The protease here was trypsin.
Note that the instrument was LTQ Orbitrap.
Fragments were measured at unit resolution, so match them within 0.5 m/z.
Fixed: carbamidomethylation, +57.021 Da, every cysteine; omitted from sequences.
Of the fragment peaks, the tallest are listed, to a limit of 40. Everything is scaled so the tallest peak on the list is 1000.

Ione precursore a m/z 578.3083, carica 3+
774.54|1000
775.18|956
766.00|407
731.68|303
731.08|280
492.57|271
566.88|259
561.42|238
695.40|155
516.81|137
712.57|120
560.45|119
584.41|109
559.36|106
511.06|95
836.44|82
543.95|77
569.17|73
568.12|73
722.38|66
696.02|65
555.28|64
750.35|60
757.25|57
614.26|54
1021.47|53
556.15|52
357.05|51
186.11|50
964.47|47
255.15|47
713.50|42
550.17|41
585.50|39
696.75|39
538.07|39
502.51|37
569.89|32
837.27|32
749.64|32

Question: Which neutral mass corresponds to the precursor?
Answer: The neutral mass is 1731.903 Da, from (m/z − 1.00728) × 3.

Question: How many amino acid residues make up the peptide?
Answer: A total of 15 residues.

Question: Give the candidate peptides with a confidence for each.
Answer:
- GKSAYQDRDKPAQIR [99%]

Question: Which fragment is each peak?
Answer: 774.54 = y13(2+) | 731.08 = y12(2+) | 492.57 = y8(2+) | 695.40 = y11(2+) or y6-NH3 | 516.81 = y13(3+) | 712.57 = y6 | 584.41 = y5 | 559.36 = y14(3+) | 750.35 = b7 | 1021.47 = b9 | 357.05 = y6(2+) | 186.11 = b2 | 255.15 = b3-H2O | 713.50 = y6 M+1 | 550.17 = y9(2+) | 585.50 = y5 M+1